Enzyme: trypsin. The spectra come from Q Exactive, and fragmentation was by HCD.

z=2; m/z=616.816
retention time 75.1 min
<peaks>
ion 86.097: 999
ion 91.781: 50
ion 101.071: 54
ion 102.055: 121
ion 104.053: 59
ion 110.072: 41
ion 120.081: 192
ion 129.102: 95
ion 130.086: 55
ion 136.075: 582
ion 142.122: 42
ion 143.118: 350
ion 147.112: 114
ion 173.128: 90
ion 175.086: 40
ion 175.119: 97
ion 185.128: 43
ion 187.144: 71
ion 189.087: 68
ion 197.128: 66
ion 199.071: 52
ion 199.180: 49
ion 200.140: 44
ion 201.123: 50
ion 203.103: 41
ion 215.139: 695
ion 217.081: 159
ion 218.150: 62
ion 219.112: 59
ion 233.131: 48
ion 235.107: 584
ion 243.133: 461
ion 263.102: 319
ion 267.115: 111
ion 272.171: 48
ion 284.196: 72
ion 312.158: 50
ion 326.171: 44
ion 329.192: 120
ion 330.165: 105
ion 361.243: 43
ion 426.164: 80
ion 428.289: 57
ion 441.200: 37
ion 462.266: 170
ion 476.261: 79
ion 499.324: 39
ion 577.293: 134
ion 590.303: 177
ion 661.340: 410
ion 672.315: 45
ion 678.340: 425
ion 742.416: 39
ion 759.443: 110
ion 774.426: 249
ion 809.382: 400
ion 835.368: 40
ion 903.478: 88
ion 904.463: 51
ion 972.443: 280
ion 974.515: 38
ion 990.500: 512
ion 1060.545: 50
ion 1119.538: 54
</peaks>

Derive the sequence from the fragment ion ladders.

The precursor appears at m/z 616.816 with charge 2+; its neutral mass is 1231.617 Da.

y fragments, read from the C-terminus, starting with one water and one proton (19.018):
y1 175.119: +156.101 = R
y2 272.171: +97.052 = P
y3 329.192: +57.021 = G
y4 476.261: +147.069 = F
y5 590.303: +114.042 = N
y6 661.340: +71.037 = A
y7 774.426: +113.086 = L/I
y9 990.500: +216.074 = a gap, perhaps D + T, or E + S
y10 1119.538: +129.038 = E
From the last y ion to the whole peptide (MH+): 113.09 = L/I

The b ladder begins at 1.007 (a proton) and is read from the N-terminus:
b2 243.133: +242.126 = a gap, perhaps E + L/I, or K + N
b3 330.165: +87.032 = S

Given the precursor mass, the b ion at 330.165 and the y ion at 774.426 break bonds that are 129.04 apart: E

Result: LESELANFGPR, 1231.620 Da (calculated). The mass differences alone cannot distinguish L from I.

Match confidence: 99%
Identified fragments: immonium L/I at 86.097, immonium E at 102.055, immonium F at 120.081, y1 at 175.119, internal LA at 185.128, internal ES-28 at 189.087, internal ES-18 at 199.071, a2 at 215.139, internal ES at 217.081, b2 at 243.133, y2 at 272.171, b3-18 at 312.158, y3 at 329.192, b3 at 330.165, b4-18 at 441.200, y4 at 476.261, y5 at 590.303, y6 at 661.340, y7 at 774.426, y9 at 990.500, y10 at 1119.538